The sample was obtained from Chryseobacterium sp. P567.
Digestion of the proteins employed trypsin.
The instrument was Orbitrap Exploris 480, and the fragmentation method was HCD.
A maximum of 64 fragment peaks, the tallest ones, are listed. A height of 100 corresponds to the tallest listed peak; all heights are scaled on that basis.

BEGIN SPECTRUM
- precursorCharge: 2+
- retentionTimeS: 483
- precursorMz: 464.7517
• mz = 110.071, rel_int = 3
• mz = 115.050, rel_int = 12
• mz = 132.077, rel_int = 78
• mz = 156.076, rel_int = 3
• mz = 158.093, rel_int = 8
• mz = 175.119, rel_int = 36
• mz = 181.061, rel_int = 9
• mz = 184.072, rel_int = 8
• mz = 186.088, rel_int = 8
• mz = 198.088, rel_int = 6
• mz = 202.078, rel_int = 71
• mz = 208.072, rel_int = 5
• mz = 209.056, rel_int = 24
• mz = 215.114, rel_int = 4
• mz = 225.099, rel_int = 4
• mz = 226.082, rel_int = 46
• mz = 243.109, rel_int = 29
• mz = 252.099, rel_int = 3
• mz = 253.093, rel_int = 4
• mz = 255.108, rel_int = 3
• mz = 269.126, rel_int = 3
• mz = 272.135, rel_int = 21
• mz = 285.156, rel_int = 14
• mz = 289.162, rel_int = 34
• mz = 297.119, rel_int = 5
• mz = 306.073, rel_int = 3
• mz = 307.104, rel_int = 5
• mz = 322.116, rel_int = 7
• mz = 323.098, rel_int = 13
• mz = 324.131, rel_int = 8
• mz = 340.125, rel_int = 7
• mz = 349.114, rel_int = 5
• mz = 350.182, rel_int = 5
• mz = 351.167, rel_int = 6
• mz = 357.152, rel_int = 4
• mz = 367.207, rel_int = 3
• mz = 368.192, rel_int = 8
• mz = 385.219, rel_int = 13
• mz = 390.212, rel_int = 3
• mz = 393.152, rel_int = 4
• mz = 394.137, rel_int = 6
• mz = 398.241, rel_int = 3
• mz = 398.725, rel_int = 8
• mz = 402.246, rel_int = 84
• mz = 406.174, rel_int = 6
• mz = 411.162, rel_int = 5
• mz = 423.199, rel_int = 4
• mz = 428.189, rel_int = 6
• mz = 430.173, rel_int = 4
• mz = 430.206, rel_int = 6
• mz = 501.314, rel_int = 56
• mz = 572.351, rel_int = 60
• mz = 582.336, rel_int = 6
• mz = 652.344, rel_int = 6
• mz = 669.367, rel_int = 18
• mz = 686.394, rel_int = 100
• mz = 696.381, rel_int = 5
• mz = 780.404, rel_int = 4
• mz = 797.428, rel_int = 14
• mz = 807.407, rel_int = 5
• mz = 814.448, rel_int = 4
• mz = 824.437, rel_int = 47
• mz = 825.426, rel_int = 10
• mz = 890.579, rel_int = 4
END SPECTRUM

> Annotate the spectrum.
* 158.093 = y(1)-NH3
* 175.119 = y(1)
* 186.088 = int NA
* 215.114 = a(2)
* 225.099 = b(2)-H2O
* 226.082 = b(2)-NH3
* 243.109 = b(2)
* 272.135 = y(2)-NH3
* 285.156 = int NAV
* 289.162 = y(2)
* 340.125 = b(3)-NH3
* 357.152 = b(3)
* 385.219 = y(3)-NH3
* 398.241 = int NAVI
* 402.246 = y(3)
* 411.162 = b(4)-NH3
* 428.189 = b(4)
* 501.314 = y(4)
* 572.351 = y(5)
* 669.367 = y(6)-NH3
* 686.394 = y(6)
* 797.428 = y(7)-NH3
* 814.448 = y(7)

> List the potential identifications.
NQNAVINR - secure, 99%

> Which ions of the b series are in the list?
b2, b3 and b4.

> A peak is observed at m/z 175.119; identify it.
The ion y(1) accounts for m/z 175.119: the last residue (R), charge 1+.